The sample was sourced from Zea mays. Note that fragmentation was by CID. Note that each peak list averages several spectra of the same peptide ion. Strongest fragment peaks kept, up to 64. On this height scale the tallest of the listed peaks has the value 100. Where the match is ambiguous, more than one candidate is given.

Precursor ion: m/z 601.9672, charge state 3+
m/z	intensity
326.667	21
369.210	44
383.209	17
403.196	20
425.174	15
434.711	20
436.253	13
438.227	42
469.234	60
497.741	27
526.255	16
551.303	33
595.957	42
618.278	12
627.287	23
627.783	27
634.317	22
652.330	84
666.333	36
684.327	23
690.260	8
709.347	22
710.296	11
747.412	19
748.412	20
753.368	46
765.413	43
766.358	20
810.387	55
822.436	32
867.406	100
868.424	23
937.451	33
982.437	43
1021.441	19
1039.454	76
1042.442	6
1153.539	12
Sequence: KVHADTLGDGGSDLYQK (confidence 0.99)
Modifications: none | Chemical formula: C77H122N22O28 | Residues the ladder does not order: K1-A4, D5-T6, Y15-K17
Fragment assignments:
326.667	21	b6^2
369.210	44	?
383.209	17	b7^2
403.196	20	?
425.174	15	int. HADT
434.711	20	?
436.253	13	b4
438.227	42	y3
469.234	60	b9^2
497.741	27	b10^2
526.255	16	b11^2
551.303	33	?
595.957	42	p-18^3
618.278	12	b13-18^2
627.287	23	b13^2
627.783	27	b13^2 iso1
634.317	22	b6-18
652.330	84	b6
666.333	36	y5
684.327	23	?
690.260	8	?
709.347	22	?
710.296	11	?
747.412	19	b7-18
748.412	20	?
753.368	46	y6
765.413	43	b7
766.358	20	?
810.387	55	y7
822.436	32	b8
867.406	100	y8
868.424	23	y8 iso1
937.451	33	b9
982.437	43	y9
1021.441	19	y10-18
1039.454	76	y10
1042.442	6	?
1153.539	12	?